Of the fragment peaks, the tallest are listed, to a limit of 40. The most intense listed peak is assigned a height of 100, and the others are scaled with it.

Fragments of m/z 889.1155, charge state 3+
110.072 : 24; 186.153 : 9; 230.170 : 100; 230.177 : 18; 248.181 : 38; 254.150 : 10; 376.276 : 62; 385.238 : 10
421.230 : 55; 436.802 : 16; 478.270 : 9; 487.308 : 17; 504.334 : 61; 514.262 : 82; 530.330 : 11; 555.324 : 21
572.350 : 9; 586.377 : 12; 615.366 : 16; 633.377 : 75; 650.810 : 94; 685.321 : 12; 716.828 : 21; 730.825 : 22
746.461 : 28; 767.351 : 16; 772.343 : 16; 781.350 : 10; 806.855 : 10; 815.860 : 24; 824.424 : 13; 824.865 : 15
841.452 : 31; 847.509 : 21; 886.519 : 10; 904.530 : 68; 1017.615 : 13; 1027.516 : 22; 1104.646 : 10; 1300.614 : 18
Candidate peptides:
* [TMT6plex]-WRPGDADGTDC[Carbamidomethyl]TSIGTIEQK[TMT6plex] (99%)
Molecular formula: C107[13C]8H183N29[15N]2O39S | Theoretical neutral mass: 2664.3219 Da | Explained intensity: 81% | Bond coverage: 13 of 19 | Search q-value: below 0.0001 | Protein: Death-inducer obliterator 1 (DIDO1, Q9BTC0) | Species: Homo sapiens | Observed mass: 2664.325 Da
Fragment matches:
  376.276 y1
  504.334 y2
  633.377 y3
  746.461 y4
  847.509 y5
  904.530 y6
  1017.615 y7
  1104.646 y8
  572.350 b2
  841.452 b5
  421.230 b5^2
  1027.516 b7
  514.262 b7^2
  1300.614 b10
  650.810 b10^2
  730.825 b11^2
  781.350 b12^2
  824.865 b13^2
  487.308 y2-NH3
  615.366 y3-H2O
  886.519 y6-H2O
  555.324 b2-NH3
  824.424 b5-NH3
  772.343 b12-H2O^2
  815.860 b13-H2O^2
  230.170 cleaved tag

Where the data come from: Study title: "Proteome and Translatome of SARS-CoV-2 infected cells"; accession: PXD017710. Biological source: Homo sapiens. Sample details: run type: fraction series; material: cells; fraction: 4. Proteins were subjected to digestion with trypsin. Fragmentation: HCD; instrument: Q Exactive HF.